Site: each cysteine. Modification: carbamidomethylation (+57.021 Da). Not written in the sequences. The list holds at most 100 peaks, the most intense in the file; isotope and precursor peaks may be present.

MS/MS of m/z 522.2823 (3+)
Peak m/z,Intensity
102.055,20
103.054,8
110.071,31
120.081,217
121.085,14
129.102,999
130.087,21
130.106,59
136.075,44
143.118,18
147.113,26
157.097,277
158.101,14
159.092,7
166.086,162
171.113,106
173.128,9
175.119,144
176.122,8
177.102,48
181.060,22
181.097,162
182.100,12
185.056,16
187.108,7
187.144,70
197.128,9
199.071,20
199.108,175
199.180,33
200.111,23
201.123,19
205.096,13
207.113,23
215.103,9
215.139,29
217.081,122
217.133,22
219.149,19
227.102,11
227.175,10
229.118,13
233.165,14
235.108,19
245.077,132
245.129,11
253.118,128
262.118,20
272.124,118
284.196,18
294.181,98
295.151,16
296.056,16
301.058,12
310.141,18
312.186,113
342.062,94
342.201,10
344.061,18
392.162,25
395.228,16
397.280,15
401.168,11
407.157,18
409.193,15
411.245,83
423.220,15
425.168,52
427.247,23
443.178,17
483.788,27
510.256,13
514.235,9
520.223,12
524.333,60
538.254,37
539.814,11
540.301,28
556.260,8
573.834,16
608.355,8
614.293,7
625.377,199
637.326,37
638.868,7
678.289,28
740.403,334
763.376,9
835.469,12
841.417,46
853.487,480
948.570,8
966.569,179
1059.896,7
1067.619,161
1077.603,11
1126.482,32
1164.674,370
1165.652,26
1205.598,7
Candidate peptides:
* GVDEPTIIDTLVHR [very strong]
Modified residues: none
Elemental formula: C68H113N19O23
Calculated mass: 1563.8257 Da
Intensity explained: 73%
Neutral mass: 1563.825 Da
Residues the ladder does not order: G1-V2, V12-H13
Labelled peaks: y(1)+ = 175.119, y(3)+ = 411.245, y(4)+ = 524.333, y(5)+ = 625.377, y(6)+ = 740.403, y(7)+ = 853.487, y(7)++ = 427.247, y(8)+ = 966.569, y(8)++ = 483.788, y(9)+ = 1067.619, y(10)+ = 1164.674, b(2)+ = 157.097, b(3)+ = 272.124, b(4)+ = 401.168, y(2)-NH3+ = 295.151, y(5)-NH3+ = 608.355, y(7)-H2O+ = 835.469, y(10)-H2O++ = 573.834, a(2)+ = 129.102, internal PT-CO = 171.113, internal PT-H2O = 181.097, internal VD-CO = 187.108, internal TI-CO = 187.144, internal TI-H2O = 197.128, internal DT-H2O = 199.071, internal PT = 199.108, internal II-CO = 199.180, internal ID-CO = 201.123, internal VD = 215.103, internal TI = 215.139, internal DT = 217.081, internal EP = 227.102, internal II = 227.175, internal ID = 229.118, internal DE = 245.077, internal IID = 342.201, internal DEPT = 443.178, internal PTIID = 540.301, Imm-E = 102.055, Imm-H = 110.071, a(2)+ 13C = 130.106, b(2)+ 13C = 158.101, y(1)+ 13C = 176.122, internal PT-H2O 13C = 182.100, internal PT 13C = 200.111

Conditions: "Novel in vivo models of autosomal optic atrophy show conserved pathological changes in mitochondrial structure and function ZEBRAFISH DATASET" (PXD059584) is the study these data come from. Sample species: Danio rerio. Recorded for this sample: material: larval heads. enzyme=trypsin. Source instrument: Q Exactive. The software merged each recognised isotope cluster into one peak at charge 1.